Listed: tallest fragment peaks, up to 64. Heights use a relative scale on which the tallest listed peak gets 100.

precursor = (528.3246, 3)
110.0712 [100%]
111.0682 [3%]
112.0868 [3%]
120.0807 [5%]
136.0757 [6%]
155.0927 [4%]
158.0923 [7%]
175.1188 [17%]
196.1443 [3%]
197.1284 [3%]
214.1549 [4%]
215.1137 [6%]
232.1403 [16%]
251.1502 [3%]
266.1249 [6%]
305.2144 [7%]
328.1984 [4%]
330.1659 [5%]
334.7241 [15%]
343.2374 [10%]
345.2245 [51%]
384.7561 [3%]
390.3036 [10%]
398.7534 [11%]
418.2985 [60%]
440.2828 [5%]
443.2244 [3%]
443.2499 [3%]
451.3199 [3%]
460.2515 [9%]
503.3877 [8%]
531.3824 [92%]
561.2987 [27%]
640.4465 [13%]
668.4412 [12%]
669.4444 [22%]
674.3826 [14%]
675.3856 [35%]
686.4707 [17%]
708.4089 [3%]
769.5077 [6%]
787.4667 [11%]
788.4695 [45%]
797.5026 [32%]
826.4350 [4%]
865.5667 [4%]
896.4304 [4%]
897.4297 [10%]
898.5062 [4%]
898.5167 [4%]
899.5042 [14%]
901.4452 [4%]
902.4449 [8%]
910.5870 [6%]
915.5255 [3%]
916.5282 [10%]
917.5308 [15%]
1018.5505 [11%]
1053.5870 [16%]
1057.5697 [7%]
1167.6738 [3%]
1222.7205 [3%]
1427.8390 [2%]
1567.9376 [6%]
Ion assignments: {"H immonium": 110.07, "R-NH3 immonium": 112.09, "y1-NH3+": 158.09, "y1+": 175.12, "y2-NH3+": 215.11, "y2+": 232.14, "internal IH": 251.15, "internal HQ": 266.12, "intact tag": 305.21, "y3-NH3+": 328.20, "internal LTD": 330.17, "b3++": 334.72, "y3+": 345.22, "a1+": 390.30, "b4++": 398.75, "b1+": 418.30, "y4-NH3+": 443.22, "internal LLTD": 443.25, "y4+": 460.25, "a2+": 503.39, "b2+": 531.38, "y5+": 561.30, "a3+": 640.45, "b3+": 668.44, "y6+": 674.38, "y7+": 787.47, "y8-NH3+": 898.51, "y8+": 915.53}
Peptide matches:
  [TMTpro]-LIHQLLTDIGR | confident
Modified residues: a TMTpro tag on the N-terminus; Calculated monoisotopic mass: 1581.9527 Da; Precursor error: -0.5 ppm; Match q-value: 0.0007; Organism: Rattus norvegicus

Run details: Sample from Rattus norvegicus. Sample details: material: hippocampus; time: young adult (8 weeks old at start); tmt mix: ethanol gavage and water gavage rats; fraction: 21. Peptides were produced with trypsin as the protease. For these measurements the instrument was Q Exactive HF.